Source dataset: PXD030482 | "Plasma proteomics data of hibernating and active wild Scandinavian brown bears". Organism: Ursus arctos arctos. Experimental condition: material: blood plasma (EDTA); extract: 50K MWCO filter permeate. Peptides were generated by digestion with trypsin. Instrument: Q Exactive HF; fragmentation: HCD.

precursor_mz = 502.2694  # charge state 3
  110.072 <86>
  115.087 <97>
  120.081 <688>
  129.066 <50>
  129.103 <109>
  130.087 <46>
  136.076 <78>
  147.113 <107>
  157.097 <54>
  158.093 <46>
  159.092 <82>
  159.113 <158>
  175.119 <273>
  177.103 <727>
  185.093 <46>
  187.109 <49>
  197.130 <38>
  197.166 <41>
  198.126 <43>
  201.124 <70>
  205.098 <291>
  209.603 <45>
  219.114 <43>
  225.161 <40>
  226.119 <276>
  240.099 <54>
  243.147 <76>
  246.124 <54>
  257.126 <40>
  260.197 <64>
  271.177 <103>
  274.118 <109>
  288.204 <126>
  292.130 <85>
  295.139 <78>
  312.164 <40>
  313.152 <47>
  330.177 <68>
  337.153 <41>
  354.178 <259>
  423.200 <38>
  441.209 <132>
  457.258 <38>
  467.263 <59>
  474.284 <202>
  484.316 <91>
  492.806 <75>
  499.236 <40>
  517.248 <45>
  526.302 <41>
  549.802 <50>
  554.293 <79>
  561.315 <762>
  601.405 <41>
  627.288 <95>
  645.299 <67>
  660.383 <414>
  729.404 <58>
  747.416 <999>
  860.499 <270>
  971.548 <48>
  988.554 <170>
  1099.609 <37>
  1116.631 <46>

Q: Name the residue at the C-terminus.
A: Arginine, i.e. R.

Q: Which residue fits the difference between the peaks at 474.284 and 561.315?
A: The gap comes to 87.031. The residue that fits is serine (S), residue mass 87.032.

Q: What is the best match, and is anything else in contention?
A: GFSPQQISVSWLR (very high)

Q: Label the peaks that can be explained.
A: 175.119 = y1, 288.204 = y2, 474.284 = y3, 561.315 = y4, 660.383 = y5, 747.416 = y6, 860.499 = y7, 988.554 = y8, 205.098 = b2, 292.130 = b3, 645.299 = b6, 158.093 = y1-NH3, 271.177 = y2-NH3, 457.258 = y3-NH3, 729.404 = y6-H2O, 549.802 = y9-H2O++, 274.118 = b3-H2O, 499.236 = b5-H2O, 627.288 = b6-H2O, 177.103 = a2, 157.097 = internal-SP-CO, 159.113 = internal-SV-CO, 185.093 = internal-SP, 187.109 = internal-SV, 198.126 = internal-PQ-CO, 201.124 = internal-IS, 226.119 = internal-PQ, 257.126 = internal-QQ, 295.139 = internal-SPQ-H2O, 313.152 = internal-SPQ, 354.178 = internal-PQQ, 441.209 = internal-SPQQ, 467.263 = internal-PQQI, 554.293 = internal-PQQIS, 120.081 = Imm-F, 159.092 = Imm-W

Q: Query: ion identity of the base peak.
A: The ion observed at m/z 747.416 is y6. It represents the last 6 residues (SVSWLR), charge 1+.